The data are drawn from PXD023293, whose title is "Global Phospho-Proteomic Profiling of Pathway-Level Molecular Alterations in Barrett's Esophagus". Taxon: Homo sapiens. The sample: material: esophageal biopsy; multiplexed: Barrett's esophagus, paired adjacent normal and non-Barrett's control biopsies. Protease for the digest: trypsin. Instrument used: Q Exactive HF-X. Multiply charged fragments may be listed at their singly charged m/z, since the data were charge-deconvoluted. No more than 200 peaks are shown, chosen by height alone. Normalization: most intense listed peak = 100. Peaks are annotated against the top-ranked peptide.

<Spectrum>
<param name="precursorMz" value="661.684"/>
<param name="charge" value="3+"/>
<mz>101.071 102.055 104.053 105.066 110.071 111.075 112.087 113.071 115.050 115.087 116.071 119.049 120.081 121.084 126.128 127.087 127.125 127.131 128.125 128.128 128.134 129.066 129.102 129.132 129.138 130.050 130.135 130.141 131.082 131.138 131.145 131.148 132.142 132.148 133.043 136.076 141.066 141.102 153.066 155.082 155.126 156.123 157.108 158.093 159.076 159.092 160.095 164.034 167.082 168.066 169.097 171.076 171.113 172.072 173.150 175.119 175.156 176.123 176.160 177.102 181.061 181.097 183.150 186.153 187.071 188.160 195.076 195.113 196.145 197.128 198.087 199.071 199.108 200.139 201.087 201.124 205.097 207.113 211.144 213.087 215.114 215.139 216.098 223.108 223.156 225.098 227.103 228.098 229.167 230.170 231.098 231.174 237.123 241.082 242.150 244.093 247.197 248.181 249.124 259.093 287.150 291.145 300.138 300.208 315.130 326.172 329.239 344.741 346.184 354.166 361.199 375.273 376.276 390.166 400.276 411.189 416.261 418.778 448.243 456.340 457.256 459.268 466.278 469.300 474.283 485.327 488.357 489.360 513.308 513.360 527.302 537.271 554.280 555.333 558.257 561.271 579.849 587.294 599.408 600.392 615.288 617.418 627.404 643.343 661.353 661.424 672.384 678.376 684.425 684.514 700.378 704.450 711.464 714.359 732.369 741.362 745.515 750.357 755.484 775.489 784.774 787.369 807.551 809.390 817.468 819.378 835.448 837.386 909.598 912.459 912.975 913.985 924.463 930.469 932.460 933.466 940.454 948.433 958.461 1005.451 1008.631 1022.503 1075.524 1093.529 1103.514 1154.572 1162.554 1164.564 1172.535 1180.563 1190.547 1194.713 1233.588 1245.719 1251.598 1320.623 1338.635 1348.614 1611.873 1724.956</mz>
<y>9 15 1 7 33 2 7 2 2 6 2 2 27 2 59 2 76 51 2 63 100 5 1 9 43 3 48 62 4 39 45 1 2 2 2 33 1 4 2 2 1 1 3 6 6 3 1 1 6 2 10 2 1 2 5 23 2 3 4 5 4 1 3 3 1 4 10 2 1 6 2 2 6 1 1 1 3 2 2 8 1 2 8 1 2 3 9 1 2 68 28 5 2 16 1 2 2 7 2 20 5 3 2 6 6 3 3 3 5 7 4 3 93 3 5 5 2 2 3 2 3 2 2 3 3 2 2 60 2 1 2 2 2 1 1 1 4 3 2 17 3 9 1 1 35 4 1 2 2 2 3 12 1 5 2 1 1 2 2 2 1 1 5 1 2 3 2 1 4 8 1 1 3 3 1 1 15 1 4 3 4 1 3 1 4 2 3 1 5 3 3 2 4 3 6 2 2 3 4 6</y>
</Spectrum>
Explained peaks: 376.276 -> y(1) | 489.360 -> y(2) | 617.418 -> y(3) | 704.450 -> y(4) | 775.489 -> y(5) | 1611.873 -> y(12) | 1724.956 -> y(13) | 259.093 -> b(2) | 732.369 -> b(6) | 958.461 -> b(8) | 561.271 -> b(9)++ | 599.408 -> y(3)-H2O | 600.392 -> y(3)-NH3 | 241.082 -> b(2)-H2O | 354.166 -> b(3)-H2O | 411.189 -> b(4)-H2O | 558.257 -> b(5)-H2O | 714.359 -> b(6)-H2O | 940.454 -> b(8)-H2O | 1103.514 -> b(9)-H2O | 1190.547 -> b(10)-H2O | 1348.614 -> b(12)-H2O | 102.055 -> a(1) | 231.098 -> a(2) | 930.469 -> a(8) | 131.082 -> internal SA-CO | 141.066 -> internal SA-H2O | 159.076 -> internal SA | 171.113 -> internal LG | 177.102 -> internal GF-CO | 198.087 -> internal SQ-H2O | 199.108 -> internal PE-CO | 205.097 -> internal GF | 216.098 -> internal SQ | 227.103 -> internal PE | 242.150 -> internal QL | 361.199 -> internal GFR | 390.166 -> internal PEY | 474.283 -> internal LGFR | 101.071 -> immonium Q | 112.087 -> immonium R-NH3 | 120.081 -> immonium F | 136.076 -> immonium Y | 230.170 -> intact tag | 126.128 -> reporter ion | 127.125 -> reporter ion | 127.131 -> reporter ion | 128.125 -> reporter ion | 128.128 -> reporter ion | 128.134 -> reporter ion | 129.132 -> reporter ion | 129.138 -> reporter ion | 130.135 -> reporter ion | 130.141 -> reporter ion | 131.138 -> reporter ion | 131.145 -> reporter ion | 131.148 -> reporter ion | 121.084 -> immonium F iso1 | 132.142 -> reporter ion iso1 | 132.148 -> reporter ion iso1 | 231.174 -> intact tag iso1
Putative peptide: EELGFRPEYSASQLK(+229.16) (99%)
Monoisotopic mass: 1982.0312 Da
Explained intensity: 71%
Bond coverage: 10 of 14
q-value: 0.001
Protein: Poly [ADP-ribose] polymerase 1 (PARP1, P09874)
Protein positions: 168-182
Organism: Homo sapiens
Observed mass: 1982.030 Da